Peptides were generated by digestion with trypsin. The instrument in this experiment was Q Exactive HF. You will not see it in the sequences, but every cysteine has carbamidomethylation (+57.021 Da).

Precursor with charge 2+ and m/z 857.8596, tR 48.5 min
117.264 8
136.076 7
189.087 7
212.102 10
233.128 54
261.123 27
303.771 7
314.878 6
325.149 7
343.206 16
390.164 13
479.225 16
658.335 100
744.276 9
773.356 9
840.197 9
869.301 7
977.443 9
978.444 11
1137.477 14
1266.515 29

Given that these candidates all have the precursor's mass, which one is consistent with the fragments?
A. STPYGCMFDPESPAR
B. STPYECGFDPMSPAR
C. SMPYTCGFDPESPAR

Answer B: STPYECGFDPMSPAR.

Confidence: 90%
Matched peaks: 136.076 [immonium Y] | 189.087 [b2] | 233.128 [internal PY-28] | 261.123 [internal PY] | 343.206 [y3] | 390.164 [internal PYE] | 658.335 [y6] | 773.356 [y7] | 977.443 [y9] | 978.444 [y9 M+1] | 1137.477 [y10] | 1266.515 [y11]